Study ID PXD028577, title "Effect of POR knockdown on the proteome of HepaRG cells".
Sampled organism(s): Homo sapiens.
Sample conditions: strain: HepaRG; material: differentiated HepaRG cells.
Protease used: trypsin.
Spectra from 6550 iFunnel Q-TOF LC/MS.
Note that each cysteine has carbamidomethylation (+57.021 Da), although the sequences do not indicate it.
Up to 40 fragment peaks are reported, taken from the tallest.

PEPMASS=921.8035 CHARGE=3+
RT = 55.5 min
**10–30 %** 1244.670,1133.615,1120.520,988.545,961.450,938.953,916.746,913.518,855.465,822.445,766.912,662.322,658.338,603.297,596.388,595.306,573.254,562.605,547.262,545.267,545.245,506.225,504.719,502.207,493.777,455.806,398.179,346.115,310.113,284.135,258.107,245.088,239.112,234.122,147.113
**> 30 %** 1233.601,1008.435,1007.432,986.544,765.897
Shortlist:
1. (carb)-HEPVGVCGQIIPWNFPLLMQAWK: 35%
Observed mass: 2762.389 Da
Assigned peaks: 147.113 [y1], 310.113 [b2], 346.115 [internal-CGQ], 398.179 [internal-PWN], 493.777 [y8++], 545.245 [b5-H2O], 662.322 [b6], 765.897 [y12++], 822.445 [y13++], 986.544 [y8], 1007.432 [b9], 1008.435 [b9 isotope], 1120.520 [b10], 1133.615 [y9], 1233.601 [b11]